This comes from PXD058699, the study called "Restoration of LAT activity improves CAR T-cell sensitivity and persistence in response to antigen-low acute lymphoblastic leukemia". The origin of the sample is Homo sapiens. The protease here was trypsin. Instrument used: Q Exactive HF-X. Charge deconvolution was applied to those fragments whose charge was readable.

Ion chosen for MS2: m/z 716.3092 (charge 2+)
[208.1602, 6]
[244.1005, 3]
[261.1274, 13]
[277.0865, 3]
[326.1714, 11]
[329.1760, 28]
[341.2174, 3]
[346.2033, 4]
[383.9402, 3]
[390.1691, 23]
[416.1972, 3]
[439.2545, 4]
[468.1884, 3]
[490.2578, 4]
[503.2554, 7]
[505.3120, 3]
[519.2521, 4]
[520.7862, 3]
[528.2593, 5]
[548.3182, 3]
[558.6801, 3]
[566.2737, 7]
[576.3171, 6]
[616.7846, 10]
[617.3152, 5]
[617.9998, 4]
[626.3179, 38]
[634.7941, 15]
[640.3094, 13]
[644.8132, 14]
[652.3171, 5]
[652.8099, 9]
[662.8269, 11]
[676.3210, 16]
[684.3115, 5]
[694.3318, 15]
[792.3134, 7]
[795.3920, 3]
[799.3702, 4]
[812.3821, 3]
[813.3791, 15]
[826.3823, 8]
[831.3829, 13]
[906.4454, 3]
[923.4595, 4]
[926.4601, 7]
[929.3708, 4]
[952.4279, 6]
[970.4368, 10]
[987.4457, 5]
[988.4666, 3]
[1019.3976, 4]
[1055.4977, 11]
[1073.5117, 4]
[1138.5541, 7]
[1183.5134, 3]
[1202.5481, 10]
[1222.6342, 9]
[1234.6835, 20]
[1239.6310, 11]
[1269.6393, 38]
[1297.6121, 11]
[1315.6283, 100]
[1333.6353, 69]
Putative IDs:
1. LM(+15.99)ELHGEGSSS(+79.97)GK(+4.03): 0.55
2. LM(+15.99)ELHGEGSS(+79.97)SGK(+4.03): 0.30
3. LM(+15.99)ELHGEGS(+79.97)SSGK(+4.03): 0.10
Taxon: Homo sapiens | Measured neutral mass: 1430.604 Da
Peak labels, assuming the first: 208.1602 = y2, 261.1274 = b2, 326.1714 = b3-CH4SO, 390.1691 = b3, 416.1972 = y9-H3PO4++, 439.2545 = b4-CH4SO, 503.2554 = b4, 576.3171 = b5-CH4SO, 640.3094 = b5, 684.3115 = precursor-CH4SO++, 694.3318 = y8-H3PO4, 792.3134 = y8, 826.3823 = b7, 831.3829 = y9-H3PO4, 906.4454 = b9-CH4SO, 929.3708 = y9, 952.4279 = b9-H2O, 970.4368 = b9, 1073.5117 = y11-H3PO4, 1183.5134 = b12-H3PO4